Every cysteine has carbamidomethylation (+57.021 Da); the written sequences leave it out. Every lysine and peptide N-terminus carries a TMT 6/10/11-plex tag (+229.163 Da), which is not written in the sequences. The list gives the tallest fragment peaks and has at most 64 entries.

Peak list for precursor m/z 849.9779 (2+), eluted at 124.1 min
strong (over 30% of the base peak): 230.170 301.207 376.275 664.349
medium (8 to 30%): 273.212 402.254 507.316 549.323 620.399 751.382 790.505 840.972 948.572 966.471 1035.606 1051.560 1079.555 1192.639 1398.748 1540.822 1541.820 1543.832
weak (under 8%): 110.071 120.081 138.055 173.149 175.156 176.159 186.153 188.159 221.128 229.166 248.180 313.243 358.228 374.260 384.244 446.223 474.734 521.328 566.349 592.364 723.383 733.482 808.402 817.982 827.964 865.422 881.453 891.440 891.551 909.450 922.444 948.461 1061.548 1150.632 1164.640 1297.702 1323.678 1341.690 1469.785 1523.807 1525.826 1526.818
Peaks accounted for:
376.275,y1 +K
507.316,y2 +M
620.399,y3 +L
733.482,y4 +L
790.505,y5 +G
891.551,y6 +T
948.572,y7 +G
1035.606,y8 +S
1150.632,y9 +D
1297.702,y10 +F
1398.748,y11 +T
301.207,b1 +A
402.254,b2 +T
549.323,b3 +F
664.349,b4 +D
751.382,b5 +S
808.402,b6 +G
909.450,b7 +T
966.471,b8 +G
1079.555,b9 +L
1192.639,b10 +L
1323.678,b11 +M
384.244,b2-18
891.440,b7-18
948.461,b8-18
1061.548,b9-18
273.212,a1
374.260,a2
521.328,a3
723.383,a5
881.453,a7
1051.560,a9
1164.640,a10
840.972,parent-18^2
120.081,immonium F
230.170,tag ion
Plausible peptides:
* ATFDSGTGLLMK, 99%
Elemental formula: C70[13C]8H129N15[15N]2O22S
Monoisotopic mass: 1697.9428 Da
Matched intensity: 80%
Backbone bonds with an ion: 11 of 11
Organism: Mus musculus
Precursor neutral mass: 1697.941 Da

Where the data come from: Species sampled: Mus musculus. Lysis in urea, Lys-C/trypsin digestion, TMT10plex labelling, pooled, basic pH reverse-phase fractionation into 18 fractions, nanoLC-MS/MS on Q Exactive Plus, data-dependent acquisition. Recorded for this sample: material: primary lung fibroblasts; tmt channels: control, hypoosmotic, hyperosmotic, low temperature, high temperature (duplicates) mixed in one run. Proteins were cut into peptides with trypsin. Dissociation method: HCD.